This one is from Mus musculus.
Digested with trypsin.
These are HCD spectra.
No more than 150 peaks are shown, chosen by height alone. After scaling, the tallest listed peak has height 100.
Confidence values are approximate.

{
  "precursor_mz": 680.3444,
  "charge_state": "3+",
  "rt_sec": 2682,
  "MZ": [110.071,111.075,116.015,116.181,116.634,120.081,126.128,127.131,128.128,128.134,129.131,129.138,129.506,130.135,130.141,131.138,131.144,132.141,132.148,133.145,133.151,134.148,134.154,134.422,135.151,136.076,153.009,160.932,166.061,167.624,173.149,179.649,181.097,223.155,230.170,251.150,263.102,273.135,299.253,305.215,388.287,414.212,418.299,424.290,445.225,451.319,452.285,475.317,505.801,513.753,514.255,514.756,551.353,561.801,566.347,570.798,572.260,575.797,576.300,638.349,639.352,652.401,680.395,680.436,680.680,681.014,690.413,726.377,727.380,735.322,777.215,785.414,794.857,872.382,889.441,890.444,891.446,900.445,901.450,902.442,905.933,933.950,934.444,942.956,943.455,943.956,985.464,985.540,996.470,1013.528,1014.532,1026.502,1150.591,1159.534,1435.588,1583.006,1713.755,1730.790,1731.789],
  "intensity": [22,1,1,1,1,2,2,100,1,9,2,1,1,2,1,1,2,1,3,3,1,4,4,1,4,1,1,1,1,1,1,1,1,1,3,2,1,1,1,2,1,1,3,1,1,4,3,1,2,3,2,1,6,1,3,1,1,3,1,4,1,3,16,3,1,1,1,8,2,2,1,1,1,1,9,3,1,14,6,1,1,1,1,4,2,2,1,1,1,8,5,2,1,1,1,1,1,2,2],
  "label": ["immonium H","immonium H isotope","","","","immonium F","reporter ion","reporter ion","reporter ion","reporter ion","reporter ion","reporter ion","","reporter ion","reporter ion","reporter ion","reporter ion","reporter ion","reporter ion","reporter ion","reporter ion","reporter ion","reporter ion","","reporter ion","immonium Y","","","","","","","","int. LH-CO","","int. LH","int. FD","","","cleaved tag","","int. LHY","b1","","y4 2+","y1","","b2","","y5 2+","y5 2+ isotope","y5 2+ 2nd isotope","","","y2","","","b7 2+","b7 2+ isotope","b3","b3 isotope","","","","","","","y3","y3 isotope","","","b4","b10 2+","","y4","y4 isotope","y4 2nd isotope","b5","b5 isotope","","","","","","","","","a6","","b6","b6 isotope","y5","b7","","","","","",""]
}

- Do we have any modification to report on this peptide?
  Yes, as follows: a TMTpro tag on the N-terminus, dioxidation on M3, carbamidomethylation on C9 and a TMTpro tag on K11.

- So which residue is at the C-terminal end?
  Lysine (K)

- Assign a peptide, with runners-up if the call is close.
  (+304.21)-LGM(+31.99)FDLHYC(+57.02)DK(+304.21)
Conf.: 90%